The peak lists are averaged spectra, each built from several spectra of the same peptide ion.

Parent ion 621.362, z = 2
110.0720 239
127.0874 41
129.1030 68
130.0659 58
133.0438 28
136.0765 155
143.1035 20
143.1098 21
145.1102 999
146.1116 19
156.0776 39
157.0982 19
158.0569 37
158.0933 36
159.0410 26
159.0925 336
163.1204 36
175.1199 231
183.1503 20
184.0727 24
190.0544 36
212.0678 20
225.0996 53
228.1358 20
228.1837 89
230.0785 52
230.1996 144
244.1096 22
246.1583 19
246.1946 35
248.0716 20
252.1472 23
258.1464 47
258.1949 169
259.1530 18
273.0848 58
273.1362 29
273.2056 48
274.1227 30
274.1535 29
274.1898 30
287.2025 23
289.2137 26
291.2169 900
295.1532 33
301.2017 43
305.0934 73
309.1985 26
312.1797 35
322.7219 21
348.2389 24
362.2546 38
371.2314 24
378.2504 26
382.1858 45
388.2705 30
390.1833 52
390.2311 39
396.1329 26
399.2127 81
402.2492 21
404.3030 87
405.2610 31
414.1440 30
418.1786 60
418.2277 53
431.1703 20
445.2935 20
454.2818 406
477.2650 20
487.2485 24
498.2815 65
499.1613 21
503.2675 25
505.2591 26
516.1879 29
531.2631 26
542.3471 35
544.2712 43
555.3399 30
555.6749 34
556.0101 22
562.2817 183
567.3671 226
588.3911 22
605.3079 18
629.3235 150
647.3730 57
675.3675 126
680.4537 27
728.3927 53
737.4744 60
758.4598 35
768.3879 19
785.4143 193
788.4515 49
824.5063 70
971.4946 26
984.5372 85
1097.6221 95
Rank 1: [+144.1021]-LC[+57.0215]SGILYK[+144.1021]
Reliability: high
Elemental formula: C51[13C]6H96N12[15N]2O14S; Backbone bonds with an ion: 7 of 7; Stretches of unproven order: none
Fragment matches:
C(cam) immonium 133.0438
Y immonium 136.0765
intact tag 145.1102
intact tag iso1 146.1116
a1 230.1996
internal SGI 258.1464
b1 258.1949
internal SGI iso1 259.1530
y1-H2O 273.2056
y1-NH3 274.1898
y1 291.2169
internal C[+57.0215]SG 305.0934
internal SGIL 371.2314
a2 390.2311
internal C[+57.0215]SGI 418.1786
b2 418.2277
y2 454.2818
a3 477.2650
b3-H2O 487.2485
b3 505.2591
b4-H2O 544.2712
b4 562.2817
y3 567.3671
a5 647.3730
b5 675.3675
y4 680.4537
y5 737.4744
b6 788.4515
y6 824.5063
y7 984.5372

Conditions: Derived from Plasmodium falciparum. Note that fragmentation was by HCD.